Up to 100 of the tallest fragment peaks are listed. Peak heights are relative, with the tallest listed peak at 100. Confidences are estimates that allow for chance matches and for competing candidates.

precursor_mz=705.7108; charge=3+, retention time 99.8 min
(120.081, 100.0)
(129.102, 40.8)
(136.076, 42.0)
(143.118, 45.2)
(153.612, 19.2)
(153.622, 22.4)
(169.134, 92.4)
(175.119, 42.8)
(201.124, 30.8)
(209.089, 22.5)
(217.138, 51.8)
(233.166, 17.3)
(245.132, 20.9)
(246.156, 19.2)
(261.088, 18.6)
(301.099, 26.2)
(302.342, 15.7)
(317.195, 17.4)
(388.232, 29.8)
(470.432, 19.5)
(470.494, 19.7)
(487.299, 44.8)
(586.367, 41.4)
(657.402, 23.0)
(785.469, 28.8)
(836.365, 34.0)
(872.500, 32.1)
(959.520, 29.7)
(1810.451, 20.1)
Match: LMEEEGILAGISSGAAVVAAAR, probability 99%
Chemical formula: C90H155N25O31S | Theoretical neutral mass: 2114.1042 Da | Backbone bonds with an ion: 11 of 21 | Precursor neutral mass: 2114.111 Da | Order taken from the database: L1-M2, E3-I11, G14-A15
Matched peaks: 175.119 y1, 217.138 a2, 245.132 b2, 246.156 y2, 317.195 y3, 388.232 y4, 487.299 y5, 586.367 y6, 657.402 y7, 785.469 y9, 872.500 y10, 959.520 y11

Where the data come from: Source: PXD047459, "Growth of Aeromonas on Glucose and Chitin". Organisms in this study: Aeromonas bestiarum and Aeromonas rivuli. Experimental condition: strain: DSM 13956; material: culture supernatant (secretome); medium: M9 minimal medium with amorphous chitin 0.5 g/L. The sample was digested using trypsin. Instrument and fragmentation method: Q Exactive HF, HCD.